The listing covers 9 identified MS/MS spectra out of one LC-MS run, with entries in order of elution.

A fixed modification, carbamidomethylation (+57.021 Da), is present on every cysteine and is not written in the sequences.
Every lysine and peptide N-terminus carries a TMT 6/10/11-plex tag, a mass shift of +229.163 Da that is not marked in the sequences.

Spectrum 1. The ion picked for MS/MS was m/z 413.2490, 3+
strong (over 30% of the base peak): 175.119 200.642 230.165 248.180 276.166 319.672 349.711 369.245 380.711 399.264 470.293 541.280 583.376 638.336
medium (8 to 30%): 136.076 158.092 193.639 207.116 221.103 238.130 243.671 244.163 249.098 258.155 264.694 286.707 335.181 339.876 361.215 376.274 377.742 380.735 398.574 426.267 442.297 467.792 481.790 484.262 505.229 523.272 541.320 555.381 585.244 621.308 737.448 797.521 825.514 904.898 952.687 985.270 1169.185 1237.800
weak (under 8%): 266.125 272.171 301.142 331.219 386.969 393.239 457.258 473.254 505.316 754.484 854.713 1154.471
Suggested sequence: RTLPGAHTR
Assignment confidence: 0.99
Chemical formula: C50[13C]4H93N18[15N]O14
Calculated monoisotopic mass: 1236.7254 Da
Intensity explained: 47%
Bonds covered: 8 of 8
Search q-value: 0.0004
Source protein: Collagen alpha-6(VI) chain (COL6A6, A6NMZ7)
Neutral mass: 1236.725 Da
Peak labels:
  158.092 y1-NH3
  175.119 y1
  193.639 b1++
  207.116 y3++
  244.163 b2++
  258.155 y2-H2O
  266.125 int(GAH)
  276.166 y2
  319.672 y6++
  377.742 b5++
  470.293 b2-NH3
  481.790 b7++
  484.262 y4
  523.272 y5-H2O
  541.280 y5
  583.376 b3-NH3
  621.308 y6-NH3
  638.336 y6
  737.448 b5-NH3
  754.484 b5
  797.521 a6
  825.514 b6

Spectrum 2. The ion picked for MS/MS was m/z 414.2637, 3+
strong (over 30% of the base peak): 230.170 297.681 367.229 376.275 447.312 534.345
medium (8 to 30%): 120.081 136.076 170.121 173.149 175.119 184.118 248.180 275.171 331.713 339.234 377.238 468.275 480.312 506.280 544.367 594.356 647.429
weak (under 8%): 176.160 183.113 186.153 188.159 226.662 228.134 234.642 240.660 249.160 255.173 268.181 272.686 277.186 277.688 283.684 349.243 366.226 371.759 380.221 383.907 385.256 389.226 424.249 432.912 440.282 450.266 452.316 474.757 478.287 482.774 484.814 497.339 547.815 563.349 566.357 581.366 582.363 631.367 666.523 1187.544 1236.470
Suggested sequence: HLNLSAK
Assignment confidence: 0.98
Chemical formula: C50[13C]8H99N13[15N]2O14
Calculated monoisotopic mass: 1239.7705 Da
Intensity explained: 66%
Bonds covered: 6 of 6
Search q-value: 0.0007
Neutral mass: 1239.769 Da
Peak labels:
  184.118 b1++
  228.134 int(LN)
  230.170 tag ion
  240.660 b2++
  297.681 b3++
  339.234 a1
  367.229 b1
  376.275 y1
  389.226 b5-NH3++
  424.249 b6-H2O++
  447.312 y2
  452.316 a2
  480.312 b2
  534.345 y3
  566.357 a3
  594.356 b3
  647.429 y4

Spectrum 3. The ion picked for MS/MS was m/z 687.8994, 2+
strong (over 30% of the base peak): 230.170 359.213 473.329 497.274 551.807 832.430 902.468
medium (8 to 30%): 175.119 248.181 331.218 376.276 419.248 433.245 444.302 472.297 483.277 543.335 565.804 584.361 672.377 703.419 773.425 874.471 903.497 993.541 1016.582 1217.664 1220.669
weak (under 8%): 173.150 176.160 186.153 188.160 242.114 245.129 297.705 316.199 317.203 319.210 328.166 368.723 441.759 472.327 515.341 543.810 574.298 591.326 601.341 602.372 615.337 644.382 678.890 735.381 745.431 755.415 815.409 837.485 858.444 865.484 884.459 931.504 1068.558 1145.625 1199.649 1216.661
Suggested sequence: ELAETEPK
Assignment confidence: 0.99
Chemical formula: C55[13C]8H105N11[15N]2O20
Calculated monoisotopic mass: 1373.7808 Da
Intensity explained: 57%
Bonds covered: 7 of 7
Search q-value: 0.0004
Source protein: Structural maintenance of chromosomes protein 3 (SMC3, Q9UQE7)
Neutral mass: 1373.784 Da
Peak labels:
  230.170 tag ion
  331.218 a1
  359.213 b1
  376.276 y1
  444.302 a2
  472.297 b2
  473.329 y2
  515.341 a3
  543.335 b3
  584.361 y3-H2O
  602.372 y3
  644.382 a4
  672.377 b4
  678.890 precursor-H2O++
  703.419 y4
  745.431 a5
  755.415 b5-H2O
  773.425 b5
  874.471 a6
  884.459 b6-H2O
  902.468 b6
  903.497 y6
  1016.582 y7

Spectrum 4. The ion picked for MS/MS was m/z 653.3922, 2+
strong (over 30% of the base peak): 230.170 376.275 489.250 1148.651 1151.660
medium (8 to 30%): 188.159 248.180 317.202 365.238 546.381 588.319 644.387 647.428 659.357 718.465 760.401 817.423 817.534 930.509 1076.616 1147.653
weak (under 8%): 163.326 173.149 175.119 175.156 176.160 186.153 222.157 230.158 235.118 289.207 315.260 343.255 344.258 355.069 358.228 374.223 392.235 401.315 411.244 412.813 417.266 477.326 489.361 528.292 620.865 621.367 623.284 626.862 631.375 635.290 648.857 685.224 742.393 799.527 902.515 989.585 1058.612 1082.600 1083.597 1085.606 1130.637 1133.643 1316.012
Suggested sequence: SGDVATGLK
Assignment confidence: 0.99
Chemical formula: C51[13C]8H102N12[15N]2O18
Calculated monoisotopic mass: 1304.7706 Da
Intensity explained: 64%
Bonds covered: 8 of 8
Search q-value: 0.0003
Source protein: Tetratricopeptide repeat protein 27 (TTC27, Q6P3X3)
Neutral mass: 1304.770 Da
Peak labels:
  230.170 tag ion
  289.207 a1
  317.202 b1
  374.223 b2
  376.275 y1
  489.250 b3
  489.361 y2
  546.381 y3
  588.319 b4
  644.387 precursor-H2O++
  647.428 y4
  659.357 b5
  718.465 y5
  742.393 b6-H2O
  760.401 b6
  799.527 y6-H2O
  817.423 b7
  817.534 y6
  902.515 a8
  930.509 b8
  989.585 y8

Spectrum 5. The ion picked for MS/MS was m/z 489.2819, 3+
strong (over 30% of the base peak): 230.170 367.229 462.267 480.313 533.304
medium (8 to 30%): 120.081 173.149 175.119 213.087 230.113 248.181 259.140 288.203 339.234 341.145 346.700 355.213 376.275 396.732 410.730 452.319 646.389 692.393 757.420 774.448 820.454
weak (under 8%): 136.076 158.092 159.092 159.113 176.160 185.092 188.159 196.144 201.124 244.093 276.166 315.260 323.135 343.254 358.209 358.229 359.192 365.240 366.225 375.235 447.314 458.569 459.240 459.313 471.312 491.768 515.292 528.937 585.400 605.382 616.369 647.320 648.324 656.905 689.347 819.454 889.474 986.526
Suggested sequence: HLPDQLASVTR
Assignment confidence: 0.99
Chemical formula: C61[13C]4H109N18[15N]O19
Calculated monoisotopic mass: 1464.8252 Da
Intensity explained: 74%
Bonds covered: 10 of 10
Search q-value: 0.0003
Source protein: Sedoheptulokinase (SHPK, Q9UHJ6)
Neutral mass: 1464.824 Da
Peak labels:
  158.092 y1-NH3
  175.119 y1
  185.092 int(PD-CO)
  201.124 int(VT)
  213.087 int(PD)
  230.170 tag ion
  244.093 int(DQ)
  259.140 y2-NH3
  276.166 y2
  339.234 a1
  341.145 int(PDQ)
  346.700 b4++
  358.209 y3-NH3
  359.192 int(ASVT)
  367.229 b1
  375.235 y3
  410.730 b5++
  452.319 a2
  462.267 y4
  480.313 b2
  515.292 y5-H2O
  533.304 y5
  646.389 y6
  692.393 b4
  757.420 y7-NH3
  774.448 y7
  820.454 b5
  889.474 y8
  986.526 y9

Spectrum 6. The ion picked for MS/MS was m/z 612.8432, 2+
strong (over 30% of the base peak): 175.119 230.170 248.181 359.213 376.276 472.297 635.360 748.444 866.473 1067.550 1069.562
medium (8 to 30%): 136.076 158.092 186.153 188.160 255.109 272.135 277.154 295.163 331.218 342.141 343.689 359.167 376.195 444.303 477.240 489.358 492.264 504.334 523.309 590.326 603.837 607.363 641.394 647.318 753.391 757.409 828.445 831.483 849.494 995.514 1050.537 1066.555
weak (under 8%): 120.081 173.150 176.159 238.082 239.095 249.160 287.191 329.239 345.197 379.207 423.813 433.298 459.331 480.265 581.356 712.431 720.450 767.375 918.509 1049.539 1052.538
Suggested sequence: ELYLTSNR
Assignment confidence: 0.99
Chemical formula: C51[13C]4H90N13[15N]O17
Calculated monoisotopic mass: 1223.6713 Da
Intensity explained: 57%
Bonds covered: 6 of 7
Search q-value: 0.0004
Source protein: Podocan (PODN, Q7Z5L7)
Neutral mass: 1223.672 Da
Peak labels:
  136.076 imm Y
  158.092 y1-NH3
  175.119 y1
  230.170 tag ion
  249.160 int(LY-CO)
  272.135 y2-NH3
  277.154 int(LY)
  331.218 a1
  359.167 y3-NH3
  359.213 b1
  376.195 y3
  444.303 a2
  472.297 b2
  477.240 y4
  590.326 y5
  603.837 precursor-H2O++
  607.363 a3
  635.360 b3
  720.450 a4
  748.444 b4
  753.391 y6
  831.483 b5-H2O
  849.494 b5
  866.473 y7
  918.509 b6-H2O

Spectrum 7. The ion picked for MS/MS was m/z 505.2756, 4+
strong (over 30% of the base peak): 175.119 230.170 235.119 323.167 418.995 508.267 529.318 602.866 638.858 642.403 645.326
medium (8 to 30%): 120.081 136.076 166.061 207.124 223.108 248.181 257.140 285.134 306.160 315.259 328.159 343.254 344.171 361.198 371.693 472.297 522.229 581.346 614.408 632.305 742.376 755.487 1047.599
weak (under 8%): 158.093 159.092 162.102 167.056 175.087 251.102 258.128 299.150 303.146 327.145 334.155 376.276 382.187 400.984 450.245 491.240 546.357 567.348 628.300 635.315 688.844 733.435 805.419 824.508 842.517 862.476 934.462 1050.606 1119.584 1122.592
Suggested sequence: IEGLISYRDPHFWR
Assignment confidence: 0.99
Chemical formula: C92[13C]4H141N24[15N]O23
Calculated monoisotopic mass: 2017.0737 Da
Intensity explained: 77%
Bonds covered: 12 of 13
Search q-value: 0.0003
Source protein: Proton-coupled zinc antiporter SLC30A5 (SLC30A5, Q8TAD4)
Neutral mass: 2017.073 Da
Peak labels:
  120.081 imm F
  136.076 imm Y
  158.093 y1-NH3
  159.092 imm W
  175.119 y1
  207.124 int(PH-CO)
  223.108 int(SY-CO)
  230.170 tag ion
  235.119 int(PH)
  251.102 int(SY)
  257.140 int(HF-CO)
  285.134 int(HF)
  306.160 int(FW-CO)
  315.259 a1
  323.167 y4++
  334.155 int(FW)
  343.254 b1
  344.171 y2-NH3
  361.198 y2
  371.693 y5++
  382.187 int(PHF)
  472.297 b2
  491.240 y3-NH3
  508.267 y3
  522.229 int(SYRD)
  529.318 b3
  581.346 b8++
  614.408 a4
  628.300 y4-NH3
  632.305 y9++
  638.858 b9++
  642.403 b4
  645.326 y4
  688.844 y10++
  742.376 y5
  755.487 b5
  824.508 b6-H2O
  842.517 b6

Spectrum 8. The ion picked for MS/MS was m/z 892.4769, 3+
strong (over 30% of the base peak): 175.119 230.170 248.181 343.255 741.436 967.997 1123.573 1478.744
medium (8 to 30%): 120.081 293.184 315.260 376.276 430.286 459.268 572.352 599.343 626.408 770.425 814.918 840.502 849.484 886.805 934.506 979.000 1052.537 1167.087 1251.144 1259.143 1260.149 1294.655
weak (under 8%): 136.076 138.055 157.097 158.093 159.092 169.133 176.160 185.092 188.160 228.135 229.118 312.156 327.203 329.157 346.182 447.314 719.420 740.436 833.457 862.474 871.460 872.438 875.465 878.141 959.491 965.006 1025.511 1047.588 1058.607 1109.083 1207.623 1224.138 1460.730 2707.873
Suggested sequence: ISPVDVNSRPSSCLTNFLLNGR
Assignment confidence: 0.99
Chemical formula: C112[13C]4H192N33[15N]O36S
Calculated monoisotopic mass: 2674.4064 Da
Intensity explained: 76%
Bonds covered: 16 of 21
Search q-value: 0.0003
Source protein: Integrator complex subunit 13 (INTS13, Q9NVM9)
Neutral mass: 2674.409 Da
Peak labels:
  120.081 imm F
  157.097 int(SP-CO)
  158.093 y1-NH3
  175.119 y1
  185.092 int(SP)
  228.135 int(LN)
  230.170 tag ion
  312.156 int(PVD)
  315.260 a1
  329.157 y3-NH3
  343.255 b1
  346.182 y3
  430.286 b2
  459.268 y4
  572.352 y5
  599.343 b9++
  626.408 b4
  719.420 y6
  741.436 b5
  814.918 b13++
  833.457 y7
  840.502 b6
  871.460 b14++
  886.805 precursor-NH3+++
  934.506 y8
  959.491 y17-NH3++
  967.997 y17++
  979.000 b16++
  1025.511 y18++
  1047.588 y9
  1052.537 b17++
  1109.083 b18++
  1123.573 y20++
  1167.087 y21++
  1207.623 y10
  1251.144 b21++
  1294.655 y11
  1460.730 y13-H2O
  1478.744 y13

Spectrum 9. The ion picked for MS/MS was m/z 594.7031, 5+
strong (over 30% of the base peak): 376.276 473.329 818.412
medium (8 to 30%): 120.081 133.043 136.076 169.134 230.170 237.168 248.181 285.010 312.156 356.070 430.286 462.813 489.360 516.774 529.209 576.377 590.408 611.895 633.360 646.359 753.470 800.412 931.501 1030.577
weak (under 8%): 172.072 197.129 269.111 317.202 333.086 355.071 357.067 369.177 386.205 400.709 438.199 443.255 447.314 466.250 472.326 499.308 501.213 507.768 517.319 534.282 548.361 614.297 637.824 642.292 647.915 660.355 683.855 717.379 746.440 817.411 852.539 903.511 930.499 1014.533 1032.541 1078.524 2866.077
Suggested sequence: SLSEGDITCSVGFIPVDGCICPK
Assignment confidence: 0.99
Chemical formula: C122[13C]8H211N29[15N]2O41S3
Calculated monoisotopic mass: 2968.4750 Da
Intensity explained: 61%
Bonds covered: 13 of 22
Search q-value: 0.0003
Source protein: Mucin-5AC (MUC5AC, P98088)
Neutral mass: 2968.479 Da
Peak labels:
  120.081 imm F
  133.043 imm C(cam)
  169.134 int(PV-CO)
  197.129 int(PV)
  230.170 tag ion
  237.168 y2++
  312.156 int(PVD)
  317.202 b1
  333.086 int(DGC)
  369.177 int(PVDG)
  376.276 y1
  430.286 b2
  473.329 y2
  499.308 b3-H2O
  517.319 b3
  529.209 int(PVDGC)
  633.360 y3
  637.824 y9++
  642.292 int(PVDGCI)
  646.359 b4
  746.440 y4
  818.412 b6
  931.501 b7
  1014.533 b8-H2O
  1032.541 b8
  1078.524 y7

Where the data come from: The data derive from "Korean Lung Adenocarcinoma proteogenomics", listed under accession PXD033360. The sample was sourced from Homo sapiens. Proteins were cut into peptides with trypsin. Data were collected with HCD fragmentation on Q Exactive.